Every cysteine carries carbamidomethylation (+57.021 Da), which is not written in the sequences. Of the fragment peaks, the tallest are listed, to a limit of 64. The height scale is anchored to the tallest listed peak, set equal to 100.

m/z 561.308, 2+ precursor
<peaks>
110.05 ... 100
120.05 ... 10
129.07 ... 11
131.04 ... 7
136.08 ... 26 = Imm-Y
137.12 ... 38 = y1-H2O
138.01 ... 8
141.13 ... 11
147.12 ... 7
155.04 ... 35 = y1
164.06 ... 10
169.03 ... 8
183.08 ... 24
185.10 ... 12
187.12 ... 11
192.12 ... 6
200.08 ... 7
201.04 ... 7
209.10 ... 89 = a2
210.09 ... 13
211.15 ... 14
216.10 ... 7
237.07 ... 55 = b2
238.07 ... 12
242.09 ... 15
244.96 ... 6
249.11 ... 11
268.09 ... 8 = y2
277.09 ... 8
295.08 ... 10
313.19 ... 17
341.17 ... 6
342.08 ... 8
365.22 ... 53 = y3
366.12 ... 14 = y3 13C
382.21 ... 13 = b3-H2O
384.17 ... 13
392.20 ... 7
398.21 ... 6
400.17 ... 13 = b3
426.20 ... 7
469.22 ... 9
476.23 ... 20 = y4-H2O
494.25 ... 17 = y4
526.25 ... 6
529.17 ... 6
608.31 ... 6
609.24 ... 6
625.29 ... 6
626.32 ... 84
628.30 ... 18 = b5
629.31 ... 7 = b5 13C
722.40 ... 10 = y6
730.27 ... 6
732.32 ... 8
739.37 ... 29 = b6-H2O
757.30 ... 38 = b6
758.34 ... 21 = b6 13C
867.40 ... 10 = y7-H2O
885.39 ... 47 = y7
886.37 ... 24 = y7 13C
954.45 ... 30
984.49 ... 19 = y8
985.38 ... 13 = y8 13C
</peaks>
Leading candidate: HVYLDEPIK[+8.0142]
Probability: 0.99
Modifications: a heavy SILAC label on K9; Elemental formula: C46[13C]6H80N10[15N]2O15; Backbone bonds with an ion: 7 of 8; Source protein: Sarcolemmal membrane-associated protein (SLMAP, Q14BN4); Taxon: Homo sapiens; Measured neutral mass: 1120.601 Da

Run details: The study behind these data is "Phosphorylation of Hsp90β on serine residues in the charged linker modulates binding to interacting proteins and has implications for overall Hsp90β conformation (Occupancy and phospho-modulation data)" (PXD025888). Species: Homo sapiens. The instrument in this experiment was Orbitrap Fusion. Fragment tolerance: 0.5 m/z.